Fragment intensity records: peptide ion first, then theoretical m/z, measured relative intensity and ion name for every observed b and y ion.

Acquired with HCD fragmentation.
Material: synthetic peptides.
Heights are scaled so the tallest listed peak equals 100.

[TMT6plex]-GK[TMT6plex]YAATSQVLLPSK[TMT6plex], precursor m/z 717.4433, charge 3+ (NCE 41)
<peaks>
{280.684, 15} = y3^2
{287.192, 1} = b1
{322.728, 3} = b2^2
{376.276, 45} = y1
{404.260, 5} = b3^2
{439.779, 17} = b4^2
{463.308, 26} = y2
{475.297, 18} = b5^2
{525.821, 21} = b6^2
{560.361, 100} = y3
{569.337, 27} = b7^2
{633.366, 73} = b8^2
{644.450, 3} = b2
{673.445, 16} = y4
{682.901, 20} = b9^2
{739.443, 4} = b10^2
{786.529, 6} = y5
{807.513, 2} = b3
{878.550, 3} = b4
{885.597, 2} = y6
{949.587, 3} = b5
{1050.635, 2} = b6
{1137.667, 2} = b7
{1265.725, 2} = b8
</peaks>

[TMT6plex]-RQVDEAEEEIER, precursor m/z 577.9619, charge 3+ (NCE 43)
<peaks>
{175.119, 83} = y1
{193.639, 13} = b1^2
{257.669, 16} = b2^2
{304.162, 14} = y2
{307.203, 7} = b3^2
{364.716, 100} = b4^2
{386.271, 18} = b1
{417.246, 24} = y3
{429.238, 26} = b5^2
{464.756, 14} = b6^2
{514.330, 2} = b2
{529.277, 31} = b7^2
{546.288, 18} = y4
{593.799, 23} = b8^2
{613.398, 3} = b3
{658.320, 15} = b9^2
{675.331, 18} = y5
{728.425, 11} = b4
{779.383, 1} = b11^2
{804.373, 11} = y6
{857.468, 4} = b5
{875.411, 11} = y7
{928.505, 2} = b6
{1004.453, 8} = y8
{1057.548, 3} = b7
{1119.480, 3} = y9
{1186.590, 2} = b8
{1218.548, 2} = y10
</peaks>

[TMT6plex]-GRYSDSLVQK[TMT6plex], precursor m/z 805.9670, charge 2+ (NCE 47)
<peaks>
{287.192, 27} = b1
{376.276, 62} = y1
{404.711, 15} = b5^2
{443.293, 32} = b2
{448.227, 10} = b6^2
{504.334, 35} = y2
{603.403, 13} = y3
{606.356, 6} = b3
{693.388, 15} = b4
{803.519, 15} = y5
{808.415, 100} = b5
{895.447, 13} = b6
{1008.531, 6} = b7
{1107.600, 9} = b8
{1235.658, 6} = b9
</peaks>

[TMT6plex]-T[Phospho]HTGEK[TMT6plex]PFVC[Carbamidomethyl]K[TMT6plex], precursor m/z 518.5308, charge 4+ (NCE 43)
<peaks>
{268.657, 5} = y2^2
{274.625, 10} = b2^2
{318.191, 2} = y3^2
{325.149, 4} = b3^2
{353.660, 4} = b4^2
{376.276, 49} = y1
{398.209, 6} = b6^3
{411.184, 7} = b1
{418.181, 8} = b5^2
{430.560, 2} = b7^3
{440.252, 2} = y5^2
{536.306, 100} = y2
{548.243, 3} = b2
{596.810, 9} = b6^2
{618.881, 7} = y6^2
{635.375, 36} = y3
{683.402, 3} = y7^2
{711.913, 7} = y8^2
{762.436, 3} = y9^2
{782.443, 16} = y4
{879.496, 14} = y5
</peaks>

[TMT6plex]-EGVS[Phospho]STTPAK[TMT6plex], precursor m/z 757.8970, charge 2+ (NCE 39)
<peaks>
{359.213, 37} = b1
{376.276, 56} = y1
{416.234, 29} = b2
{447.313, 7} = y2
{515.303, 21} = b3
{544.366, 100} = y3
{645.413, 20} = y4
{746.461, 8} = y5
{833.493, 11} = y6
</peaks>

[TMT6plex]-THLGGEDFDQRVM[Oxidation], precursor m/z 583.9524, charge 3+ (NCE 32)
<peaks>
{166.053, 7} = y1
{234.642, 17} = b2^2
{265.122, 4} = y2
{291.184, 9} = b3^2
{319.695, 24} = b4^2
{331.218, 9} = b1
{348.206, 23} = b5^2
{406.192, 2} = y6^2
{412.727, 28} = b6^2
{421.223, 7} = y3
{468.277, 100} = b2
{470.240, 64} = b7^2
{543.775, 6} = b8^2
{549.281, 39} = y4
{581.361, 13} = b3
{601.288, 22} = b9^2
{638.382, 6} = b4
{664.308, 23} = y5
{665.317, 9} = b10^2
{695.404, 6} = b5
{743.368, 5} = b11^2
{811.377, 17} = y6
{824.446, 4} = b6
{926.404, 14} = y7
{939.473, 6} = b7
{1112.468, 5} = y9
{1169.489, 13} = y10
</peaks>

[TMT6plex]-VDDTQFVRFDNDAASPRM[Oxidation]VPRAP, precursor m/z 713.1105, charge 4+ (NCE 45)
<peaks>
{116.071, 50} = y1
{187.108, 18} = y2
{329.239, 16} = b1
{343.209, 6} = y3
{440.262, 41} = y4
{444.266, 49} = b2
{539.330, 20} = y5
{559.292, 87} = b3
{595.822, 8} = b8^2
{642.330, 9} = y12^2
{660.340, 25} = b4
{722.026, 11} = b17^3
{726.870, 43} = b10^2
{783.891, 17} = b11^2
{788.399, 54} = b5
{841.405, 100} = b12^2
{876.923, 18} = b13^2
{912.442, 16} = b14^2
{935.467, 22} = b6
{955.958, 9} = b15^2
{1034.536, 12} = b7
</peaks>

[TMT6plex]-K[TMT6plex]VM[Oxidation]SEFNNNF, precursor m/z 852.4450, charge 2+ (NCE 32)
<peaks>
{166.086, 7} = y1
{280.129, 18} = y2
{394.172, 11} = y3
{508.215, 4} = y4
{525.307, 46} = b5^2
{587.428, 64} = b1
{598.841, 32} = b6^2
{655.863, 75} = b7^2
{686.497, 36} = b2
{712.884, 100} = b8^2
{769.906, 64} = b9^2
{833.532, 14} = b3
{920.564, 7} = b4
{1049.607, 29} = b5
{1196.675, 11} = b6
{1310.718, 14} = b7
{1424.761, 7} = b8
</peaks>

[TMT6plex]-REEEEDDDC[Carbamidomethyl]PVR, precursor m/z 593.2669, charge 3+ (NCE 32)
<peaks>
{175.119, 21} = y1
{193.639, 1} = b1^2
{258.161, 4} = b2^2
{274.187, 1} = y2
{322.682, 10} = b3^2
{371.240, 12} = y3
{387.203, 9} = b4^2
{451.724, 11} = b5^2
{509.238, 36} = b6^2
{531.271, 57} = y4
{566.751, 41} = b7^2
{624.265, 100} = b8^2
{646.298, 19} = y5
{704.280, 32} = b9^2
{752.807, 6} = b10^2
{761.325, 17} = y6
{802.341, 13} = b11^2
{876.352, 10} = y7
{902.442, 1} = b5
{1005.394, 6} = y8
{1134.437, 3} = y9
{1263.479, 1} = y10
{1407.553, 1} = b9
</peaks>

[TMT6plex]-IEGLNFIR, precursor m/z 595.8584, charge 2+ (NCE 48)
<peaks>
{175.119, 100} = y1
{288.203, 11} = y2
{343.254, 34} = b1
{435.271, 9} = y3
{472.297, 32} = b2
{529.318, 75} = b3
{549.314, 5} = y4
{642.402, 49} = b4
{662.398, 2} = y5
{719.420, 22} = y6
{756.445, 57} = b5
{848.462, 9} = y7
{903.514, 4} = b6
</peaks>

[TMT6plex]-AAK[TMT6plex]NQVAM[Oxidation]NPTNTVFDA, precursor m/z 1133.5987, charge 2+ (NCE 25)
<peaks>
{301.207, 5} = b1
{352.150, 3} = y3
{372.244, 3} = b2
{451.219, 1} = y4
{552.266, 2} = y5
{644.876, 4} = b8^2
{666.309, 2} = y6
{701.897, 22} = b9^2
{729.502, 5} = b3
{750.424, 3} = b10^2
{800.948, 18} = b11^2
{843.545, 4} = b4
{857.969, 39} = b12^2
{864.410, 25} = y8
{908.493, 66} = b13^2
{958.027, 100} = b14^2
{971.604, 6} = b5
{978.453, 6} = y9
{1031.561, 50} = b15^2
{1070.672, 19} = b6
{1089.075, 77} = b16^2
{1141.709, 9} = b7
{1196.525, 3} = y11
{1288.745, 7} = b8
{1402.788, 13} = b9
{1600.888, 2} = b11
</peaks>